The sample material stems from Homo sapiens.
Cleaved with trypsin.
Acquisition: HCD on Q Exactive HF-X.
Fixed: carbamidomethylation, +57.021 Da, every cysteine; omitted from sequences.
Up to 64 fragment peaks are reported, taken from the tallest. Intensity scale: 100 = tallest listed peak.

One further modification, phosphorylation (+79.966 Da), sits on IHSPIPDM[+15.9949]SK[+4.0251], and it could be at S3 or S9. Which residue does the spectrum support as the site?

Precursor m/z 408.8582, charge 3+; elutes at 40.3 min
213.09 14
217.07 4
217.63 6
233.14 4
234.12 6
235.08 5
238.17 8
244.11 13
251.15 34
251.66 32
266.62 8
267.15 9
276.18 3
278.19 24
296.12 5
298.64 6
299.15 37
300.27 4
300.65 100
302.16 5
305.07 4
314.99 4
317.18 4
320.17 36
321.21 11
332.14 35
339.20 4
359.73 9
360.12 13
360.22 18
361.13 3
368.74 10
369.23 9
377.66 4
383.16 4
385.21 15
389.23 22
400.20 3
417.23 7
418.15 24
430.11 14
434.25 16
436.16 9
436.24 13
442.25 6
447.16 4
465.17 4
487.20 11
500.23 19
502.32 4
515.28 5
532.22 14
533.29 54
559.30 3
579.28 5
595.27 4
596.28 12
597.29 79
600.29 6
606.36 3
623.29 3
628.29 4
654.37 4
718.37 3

The location is S3: IHS[+79.9663]PIPDM[+15.9949]SK[+4.0251]. Looking at y5²⁺ at 299.15, b3 at 418.15 and y5 at 597.29, the match is with S3, not with S9.

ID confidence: almost certain, 99%
Assignments: y2 +SK[+4.0251] 238.17, y3 +M[+15.9949] 385.21, y4 +D 500.23, y5 +P 597.29, y5²⁺ 299.15, b2 +IH 251.15, b3 +S[+79.9663] 418.15, b5 +PI 628.29, y4-CH4SO 436.24, y5-CH4SO 533.29, y5-H2O 579.28, y5-CH4SO²⁺ 267.15, b2-H2O 233.14, b3-H3PO4 320.17, b4-H3PO4 417.23, a5 600.29, internal-PDM[+15.9949] 360.12, internal-PDM[+15.9949]S 447.16